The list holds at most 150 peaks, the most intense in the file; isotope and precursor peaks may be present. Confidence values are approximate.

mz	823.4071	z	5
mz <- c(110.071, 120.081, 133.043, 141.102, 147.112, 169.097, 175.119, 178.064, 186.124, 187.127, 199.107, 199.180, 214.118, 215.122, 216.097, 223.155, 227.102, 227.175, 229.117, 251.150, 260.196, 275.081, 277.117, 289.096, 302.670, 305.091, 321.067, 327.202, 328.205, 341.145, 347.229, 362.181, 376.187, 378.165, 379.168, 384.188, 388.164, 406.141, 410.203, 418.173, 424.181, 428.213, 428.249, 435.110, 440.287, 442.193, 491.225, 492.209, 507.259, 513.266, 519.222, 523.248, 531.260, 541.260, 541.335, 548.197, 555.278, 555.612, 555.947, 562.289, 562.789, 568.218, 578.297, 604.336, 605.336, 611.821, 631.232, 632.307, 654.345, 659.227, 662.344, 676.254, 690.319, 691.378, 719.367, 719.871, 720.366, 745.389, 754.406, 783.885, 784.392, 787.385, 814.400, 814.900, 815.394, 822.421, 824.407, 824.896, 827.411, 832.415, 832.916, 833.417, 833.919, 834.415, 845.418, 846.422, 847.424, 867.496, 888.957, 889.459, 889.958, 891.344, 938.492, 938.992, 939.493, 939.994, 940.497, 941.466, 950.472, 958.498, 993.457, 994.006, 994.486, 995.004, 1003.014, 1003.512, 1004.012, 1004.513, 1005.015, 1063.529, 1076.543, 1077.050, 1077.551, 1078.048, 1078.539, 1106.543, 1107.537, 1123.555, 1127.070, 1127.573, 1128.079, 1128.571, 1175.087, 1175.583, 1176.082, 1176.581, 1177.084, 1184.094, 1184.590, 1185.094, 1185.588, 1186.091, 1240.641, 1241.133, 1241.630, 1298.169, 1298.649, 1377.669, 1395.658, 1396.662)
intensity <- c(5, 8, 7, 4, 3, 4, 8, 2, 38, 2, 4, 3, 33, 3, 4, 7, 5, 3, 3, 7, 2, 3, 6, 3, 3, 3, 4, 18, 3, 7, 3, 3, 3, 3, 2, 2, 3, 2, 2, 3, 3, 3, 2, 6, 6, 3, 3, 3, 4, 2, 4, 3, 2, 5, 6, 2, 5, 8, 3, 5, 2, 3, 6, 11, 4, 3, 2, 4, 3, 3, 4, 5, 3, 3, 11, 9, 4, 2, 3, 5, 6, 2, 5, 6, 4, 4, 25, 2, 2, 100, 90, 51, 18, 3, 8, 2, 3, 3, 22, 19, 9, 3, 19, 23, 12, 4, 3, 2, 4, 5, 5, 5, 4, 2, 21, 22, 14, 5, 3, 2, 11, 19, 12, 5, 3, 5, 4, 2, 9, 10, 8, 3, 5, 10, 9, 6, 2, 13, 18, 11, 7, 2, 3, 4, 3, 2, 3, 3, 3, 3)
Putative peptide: NVILTSGC[+57.0215]IIGAC[+57.0215]C[+57.0215]NLNTFEVIPENTVIYGADC[+57.0215]LRR
Match confidence: 0.99
Mods: carbamidomethylation on C8, carbamidomethylation on C13, carbamidomethylation on C14 and carbamidomethylation on C33
Chemical formula: C175H286N50O56S4
Intensity explained: 82%
Taxon: Homo sapiens
Neutral mass: 4111.999 Da
Order taken from the database: N1-V2, S6-C8, I10-C13, C14-N15, E24-N25, I28-Y29, G30-A31, C33-R35
Fragment ions: 175.119 y1; 604.336 y4; 302.670 y4++; 719.367 y5; 847.424 y7; 1123.555 y9; 562.289 y9++; 611.821 y10++; 662.344 y11++; 783.885 y13++; 832.415 y14++; 555.278 y14+++; 888.957 y15++; 938.492 y16++; 1003.014 y17++; 1076.543 y18++; 1127.070 y19++; 1184.094 y20++; 1240.641 y21++; 1377.669 y23++; 214.118 b2; 327.202 b3; 440.287 b4; 541.335 b5; 845.418 b8; 958.498 b9; 993.457 y8-NH3; 1106.543 y9-NH3; 994.006 y17-H2O++; 1175.087 y20-H2O++; 1175.583 y20-NH3++; 941.466 b9-NH3; 186.124 a2; 199.107 internal PE-CO; 199.180 internal IL-CO; 216.097 internal NT; 227.102 internal PE; 227.175 internal IL; 229.117 internal EV; 275.081 internal C[+57.0215]N; 277.117 internal FE; 289.096 internal GAC[+57.0215]; 305.091 internal SGC[+57.0215]; 321.067 internal C[+57.0215]C[+57.0215]; 341.145 internal PEN; 376.187 internal FEV; 378.165 internal TFE; 388.164 internal C[+57.0215]NL; 406.141 internal TSGC[+57.0215]; 418.173 internal SGC[+57.0215]I; 428.249 internal NTVI; 435.110 internal C[+57.0215]C[+57.0215]N; 442.193 internal PENT; 492.209 internal NTFE; 541.260 internal PENTV; 548.197 internal C[+57.0215]C[+57.0215]NL; 654.345 internal PENTVI; 120.081 F immonium; 133.043 C(cam) immonium; 187.127 a2 13C; 215.122 b2 13C; 328.205 b3 13C; 555.612 y14+++ 13C; 555.947 y14+++ 13C2; 562.789 y9++ 13C; 605.336 y4 13C; 720.366 y5 13C; 784.392 y13++ 13C; 832.916 y14++ 13C; 833.417 y14++ 13C2; 833.919 y14++ 13C3; 846.422 b8 13C; 889.459 y15++ 13C; 889.958 y15++ 13C2; 938.992 y16++ 13C; 939.493 y16++ 13C2; 939.994 y16++ 13C3; 1003.512 y17++ 13C; 1004.012 y17++ 13C2; 1004.513 y17++ 13C3; 1077.050 y18++ 13C; 1077.551 y18++ 13C2; 1078.048 y18++ 13C3; 1107.537 y9-NH3 13C; 1127.573 y19++ 13C; 1128.079 y19++ 13C2; 1128.571 y19++ 13C3; 1176.082 y20-NH3++ 13C; 1176.581 y20-NH3++ 13C2; 1177.084 y20-NH3++ 13C3; 1184.590 y20++ 13C; 1185.094 y20++ 13C2; 1185.588 y20++ 13C3; 1241.133 y21++ 13C; 1241.630 y21++ 13C2

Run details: The origin of the sample is Homo sapiens. The sample: run type: fraction series; material: purified dynactin complex from brain; treatment: BS3 crosslinking; dose: 1.5 mM BS3; time: 2 hours crosslinking at 4 °C; extract: peptide size exclusion crosslink enrichment; fraction: SEC fraction 9. Digest: trypsin. The experiment used Orbitrap Fusion Lumos as its mass spectrometer.